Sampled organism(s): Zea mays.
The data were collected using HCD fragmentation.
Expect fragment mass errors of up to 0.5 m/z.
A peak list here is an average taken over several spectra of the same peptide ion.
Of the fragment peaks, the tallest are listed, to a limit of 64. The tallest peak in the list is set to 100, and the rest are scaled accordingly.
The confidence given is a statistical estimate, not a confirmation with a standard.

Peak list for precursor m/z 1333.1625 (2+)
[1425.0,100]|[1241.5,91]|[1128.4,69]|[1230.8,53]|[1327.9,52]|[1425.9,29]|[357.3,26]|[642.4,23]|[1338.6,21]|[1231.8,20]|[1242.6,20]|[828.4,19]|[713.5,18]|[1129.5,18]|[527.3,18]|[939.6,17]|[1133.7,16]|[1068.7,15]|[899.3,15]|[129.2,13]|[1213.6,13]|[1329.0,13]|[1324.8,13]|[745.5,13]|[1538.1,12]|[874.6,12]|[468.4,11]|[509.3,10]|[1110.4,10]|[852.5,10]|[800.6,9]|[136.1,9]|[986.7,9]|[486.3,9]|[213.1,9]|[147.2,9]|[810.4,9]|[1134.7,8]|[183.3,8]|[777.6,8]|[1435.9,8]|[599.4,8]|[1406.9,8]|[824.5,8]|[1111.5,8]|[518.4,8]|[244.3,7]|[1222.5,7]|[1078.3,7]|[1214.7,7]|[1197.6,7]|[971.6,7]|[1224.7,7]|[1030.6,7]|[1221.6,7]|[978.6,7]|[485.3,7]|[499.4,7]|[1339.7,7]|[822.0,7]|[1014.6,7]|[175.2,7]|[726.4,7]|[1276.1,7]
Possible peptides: {"[+42.0106]-MESHN[+0.9840]GEANDLPPPPPLIAGVEPLK": "99%"}
Theoretical neutral mass: 2664.3105 Da | Matched intensity: 75% | Bond coverage: 13 of 24 | Order not fixed by the main ion series: M1-H4, N5-E7, N9-D10, A19-V21, P23-L24
Explained peaks:
[1425.0,100] "y14"|[1241.5,91] "b11"|[1128.4,69] "b10"|[1230.8,53] "y12"|[1327.9,52] "y13"|[1425.9,29] "y14 isotope"|[357.3,26] "y3"|[642.4,23] "y6 or b5"|[1338.6,21] "b12"|[1231.8,20] "y12 isotope"|[1242.6,20] "b11 isotope"|[828.4,19] "b7"|[713.5,18] "y7"|[1129.5,18] "b10 isotope"|[527.3,18] "b4"|[939.6,17] "y9"|[1133.7,16] "y11"|[1068.7,15] "unknown"|[899.3,15] "b8"|[129.2,13] "y1-H2O"|[1213.6,13] "a11"|[1329.0,13] "y13 isotope"|[1324.8,13] "unknown"|[745.5,13] "unknown"|[1538.1,12] "y15"|[874.6,12] "unknown"|[468.4,11] "y4-H2O"|[509.3,10] "b4-H2O"|[1110.4,10] "b10-H2O"|[852.5,10] "unknown"|[800.6,9] "unknown"|[136.1,9] "unknown"|[986.7,9] "unknown"|[486.3,9] "y4"|[213.1,9] "unknown"|[147.2,9] "y1"|[810.4,9] "b7-H2O"|[1134.7,8] "y11 isotope"|[183.3,8] "unknown"|[777.6,8] "unknown"|[1435.9,8] "unknown"|[599.4,8] "unknown"|[1406.9,8] "y14-H2O"|[824.5,8] "unknown"|[1111.5,8] "unknown"|[518.4,8] "unknown"|[244.3,7] "unknown"|[1222.5,7] "unknown"|[1078.3,7] "unknown"|[1214.7,7] "unknown"|[1197.6,7] "unknown"|[971.6,7] "unknown"|[1224.7,7] "b11-NH3"|[1030.6,7] "unknown"|[1221.6,7] "unknown"|[978.6,7] "unknown"|[485.3,7] "unknown"|[499.4,7] "a4"|[1339.7,7] "b12 isotope"|[822.0,7] "unknown"|[1014.6,7] "unknown"|[175.2,7] "unknown"|[726.4,7] "unknown"|[1276.1,7] "unknown"